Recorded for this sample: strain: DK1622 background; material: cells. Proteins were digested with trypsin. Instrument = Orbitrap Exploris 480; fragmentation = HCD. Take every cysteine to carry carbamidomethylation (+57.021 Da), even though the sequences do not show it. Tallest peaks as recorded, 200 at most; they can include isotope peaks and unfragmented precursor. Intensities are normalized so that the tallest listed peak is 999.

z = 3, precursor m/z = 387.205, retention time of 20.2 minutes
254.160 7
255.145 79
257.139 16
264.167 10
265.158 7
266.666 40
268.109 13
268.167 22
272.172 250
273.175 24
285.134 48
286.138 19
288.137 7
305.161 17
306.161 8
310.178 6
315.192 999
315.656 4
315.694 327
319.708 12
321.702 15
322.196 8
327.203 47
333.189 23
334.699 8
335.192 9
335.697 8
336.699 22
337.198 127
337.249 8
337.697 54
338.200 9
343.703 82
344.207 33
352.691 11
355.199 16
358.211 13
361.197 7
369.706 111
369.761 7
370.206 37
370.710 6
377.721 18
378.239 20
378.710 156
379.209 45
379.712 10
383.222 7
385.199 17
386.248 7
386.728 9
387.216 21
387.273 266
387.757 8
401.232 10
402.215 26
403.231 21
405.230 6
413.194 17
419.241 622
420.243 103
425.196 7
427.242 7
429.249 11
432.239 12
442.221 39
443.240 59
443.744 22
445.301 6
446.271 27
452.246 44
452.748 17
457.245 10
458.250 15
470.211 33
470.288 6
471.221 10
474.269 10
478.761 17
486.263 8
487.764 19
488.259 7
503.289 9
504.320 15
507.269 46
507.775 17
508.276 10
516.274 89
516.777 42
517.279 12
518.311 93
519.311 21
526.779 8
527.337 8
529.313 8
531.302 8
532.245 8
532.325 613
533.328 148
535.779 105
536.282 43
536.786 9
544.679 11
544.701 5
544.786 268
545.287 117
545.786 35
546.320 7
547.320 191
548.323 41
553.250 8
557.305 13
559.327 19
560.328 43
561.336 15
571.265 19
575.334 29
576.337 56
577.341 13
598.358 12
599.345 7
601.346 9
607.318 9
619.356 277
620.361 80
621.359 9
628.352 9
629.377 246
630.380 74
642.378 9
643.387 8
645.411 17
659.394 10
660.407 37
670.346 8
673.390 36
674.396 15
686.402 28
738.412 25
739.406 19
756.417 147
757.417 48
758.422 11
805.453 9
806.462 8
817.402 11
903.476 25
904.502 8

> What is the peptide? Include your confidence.
* AGGAFHTVFPR (high)

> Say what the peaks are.
y2 272.17
y3 419.24
y4 518.31
y5 619.36
y6 756.42
y6 2+ 378.71
y7 903.48
y7 2+ 452.25
y8 2+ 487.76
y9 2+ 516.27
y10 2+ 544.79
y2-H2O 254.16
y2-NH3 255.15
y3-H2O 401.23
y3-NH3 402.22
y5-H2O 601.35
y6-H2O 738.41
y6-H2O 2+ 369.71
y7-H2O 2+ 443.24
y8-H2O 2+ 478.76
y9-H2O 2+ 507.27
y10-H2O 2+ 535.78
int. FH-CO 257.14
int. FH 285.13
int. GAFH 413.19
y2 M+1 273.18
int. FH M+1 286.14
y6-H2O 2+ M+1 370.21
y6-H2O 2+ M+2 370.71
y6 2+ M+1 379.21
y6 2+ M+2 379.71
y3 M+1 420.24
y7-H2O 2+ M+1 443.74
y7 2+ M+1 452.75
y9-H2O 2+ M+1 507.78
y9-H2O 2+ M+2 508.28
y9 2+ M+1 516.78
y9 2+ M+2 517.28
y4 M+1 519.31
y10-H2O 2+ M+1 536.28
y10-H2O 2+ M+2 536.79
y10 2+ M+1 545.29
y10 2+ M+2 545.79
y5 M+1 620.36
y6 M+1 757.42
y6 M+2 758.42

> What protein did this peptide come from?
Hsp70 family protein (HNV28_31390, A0A4Y6CB48), residues 404 to 414.

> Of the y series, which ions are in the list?
y2, y3, y4, y5, y6, y7, y8, y9 and y10.